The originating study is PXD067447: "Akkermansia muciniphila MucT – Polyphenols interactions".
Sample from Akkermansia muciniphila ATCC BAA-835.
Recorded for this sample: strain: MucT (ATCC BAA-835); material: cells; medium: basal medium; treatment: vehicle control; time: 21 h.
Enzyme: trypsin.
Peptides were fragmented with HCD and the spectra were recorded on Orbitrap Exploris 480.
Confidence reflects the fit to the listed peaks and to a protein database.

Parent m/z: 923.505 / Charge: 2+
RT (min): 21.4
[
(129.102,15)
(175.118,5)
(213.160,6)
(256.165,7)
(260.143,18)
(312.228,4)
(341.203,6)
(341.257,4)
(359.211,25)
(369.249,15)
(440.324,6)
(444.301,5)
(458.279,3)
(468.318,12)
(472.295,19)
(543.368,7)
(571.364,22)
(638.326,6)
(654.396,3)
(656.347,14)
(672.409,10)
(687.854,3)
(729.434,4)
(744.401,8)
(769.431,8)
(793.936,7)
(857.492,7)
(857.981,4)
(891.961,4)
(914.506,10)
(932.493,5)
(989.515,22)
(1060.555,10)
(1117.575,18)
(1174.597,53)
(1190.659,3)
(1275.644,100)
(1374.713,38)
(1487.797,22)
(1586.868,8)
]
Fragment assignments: 175.118 y1+, 213.160 VL internal, 260.143 b2+, 312.228 VLV internal, 341.203 b3-H2O+, 341.257 KVL internal, 359.211 b3+, 440.324 KVLV internal, 444.301 a4+, 472.295 b4+, 543.368 a5+, 571.364 b5+, 638.326 y13++, 654.396 b6-H2O+, 656.347 y6+, 672.409 b6+, 687.854 y14++, 729.434 b7+, 744.401 y15++, 769.431 y7+, 793.936 y16++, 857.492 b9+, 857.981 y17++, 914.506 b10+, 932.493 y8+, 989.515 y9+, 1060.555 y10+, 1117.575 y11+, 1174.597 y12+, 1190.659 b12+, 1275.644 y13+, 1374.713 y14+, 1487.797 y15+, 1586.868 y16+
Likeliest peptide: MKVLVTGGAGYIGSHTVR
Est. probability: 99%
Monoisotopic mass: 1844.9931 Da
Explained intensity: 90%
Bonds covered: 13 of 17
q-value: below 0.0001
Organism: Akkermansia muciniphila
Order taken from the database: G13-V17